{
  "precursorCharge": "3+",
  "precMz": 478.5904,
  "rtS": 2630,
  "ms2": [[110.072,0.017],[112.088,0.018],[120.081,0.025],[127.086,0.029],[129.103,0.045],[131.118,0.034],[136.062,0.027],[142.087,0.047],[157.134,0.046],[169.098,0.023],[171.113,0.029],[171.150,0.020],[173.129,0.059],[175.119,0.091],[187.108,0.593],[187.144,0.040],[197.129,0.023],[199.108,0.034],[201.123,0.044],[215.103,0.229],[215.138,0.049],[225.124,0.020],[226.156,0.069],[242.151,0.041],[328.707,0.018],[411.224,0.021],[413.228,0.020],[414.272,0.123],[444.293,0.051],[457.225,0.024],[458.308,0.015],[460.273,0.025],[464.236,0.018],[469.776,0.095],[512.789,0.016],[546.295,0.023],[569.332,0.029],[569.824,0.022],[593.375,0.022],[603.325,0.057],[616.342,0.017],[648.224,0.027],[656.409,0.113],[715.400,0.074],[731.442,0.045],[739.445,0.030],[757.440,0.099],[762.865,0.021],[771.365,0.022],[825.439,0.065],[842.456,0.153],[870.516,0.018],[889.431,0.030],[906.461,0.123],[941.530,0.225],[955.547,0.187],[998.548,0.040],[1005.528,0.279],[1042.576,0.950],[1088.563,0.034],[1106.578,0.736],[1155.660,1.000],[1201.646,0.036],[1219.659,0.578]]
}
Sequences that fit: {"DVITVSNGGRIM(+15.99)R": "fairly confident, 90%"}
PTMs: oxidation on M12 | Mass error: +2.6 ppm | Bond coverage: 5 of 12 | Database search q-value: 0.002 | Source protein: ER membrane protein complex subunit 1 (EMC1, Q8N766) | Order not fixed by the main ion series: D1-V2, S6-M12
Fragment ions: 112.088: R-NH3 immonium, 175.119: y1, 187.108: a2, 215.103: b2, 411.224: b4-H2O, 842.456: y8-CH4SO, 889.431: y8-NH3, 906.461: y8, 941.530: y9-CH4SO, 1005.528: y9, 1042.576: y10-CH4SO, 1088.563: y10-H2O, 1106.578: y10, 1155.660: y11-CH4SO, 1201.646: y11-H2O, 1219.659: y11

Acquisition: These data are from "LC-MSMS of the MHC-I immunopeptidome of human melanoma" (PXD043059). The analysed material came from Homo sapiens. The study maps the MHC class I immunopeptidome of human melanoma to identify tumor antigens for immunotherapy. HLA class I-bound peptides were immunopurified and sequenced by LC-MS/MS, and the peptides were identified against sample-specific databases built from RNA-sequencing. The deposited runs come from several melanoma samples (cell lines or tumor tissues), each injected once or twice, with no treatment groups. The sample: extract: MHC class I immunoprecipitated peptides. The peptides went into the measurement without being digested by a protease. Instrument = orbitrap.